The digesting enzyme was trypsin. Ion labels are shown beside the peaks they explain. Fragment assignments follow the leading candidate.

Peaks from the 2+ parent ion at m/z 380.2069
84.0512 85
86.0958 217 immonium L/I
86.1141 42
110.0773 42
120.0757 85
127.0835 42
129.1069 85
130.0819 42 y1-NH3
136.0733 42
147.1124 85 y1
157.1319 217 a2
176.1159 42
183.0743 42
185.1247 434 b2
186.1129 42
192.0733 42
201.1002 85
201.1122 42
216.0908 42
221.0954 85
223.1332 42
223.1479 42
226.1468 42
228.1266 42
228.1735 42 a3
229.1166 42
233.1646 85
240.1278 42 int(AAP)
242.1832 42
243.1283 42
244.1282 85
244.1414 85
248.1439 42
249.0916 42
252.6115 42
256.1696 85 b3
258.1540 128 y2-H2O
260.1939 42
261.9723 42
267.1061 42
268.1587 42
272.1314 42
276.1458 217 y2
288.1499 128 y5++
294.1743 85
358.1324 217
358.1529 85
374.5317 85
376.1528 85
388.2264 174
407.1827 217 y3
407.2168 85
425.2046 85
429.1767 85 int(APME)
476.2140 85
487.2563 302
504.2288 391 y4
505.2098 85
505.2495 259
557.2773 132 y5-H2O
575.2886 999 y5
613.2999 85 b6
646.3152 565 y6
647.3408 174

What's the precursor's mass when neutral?
758.399 Da. Working: subtract the proton mass 1.00728 from the m/z, then multiply by 2.

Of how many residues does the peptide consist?
The peptide is 7 residues long.

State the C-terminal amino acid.
Lysine (K)

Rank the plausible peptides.
* LAAPMEK (99%)

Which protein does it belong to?
Cell division protein FtsA (ftsA, A0AAE7TR08, Helicobacter pylori), residues 381 to 387.

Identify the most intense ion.
Peak at m/z 575.2886, assigned y5: the last 5 residues (APMEK), charge 1+.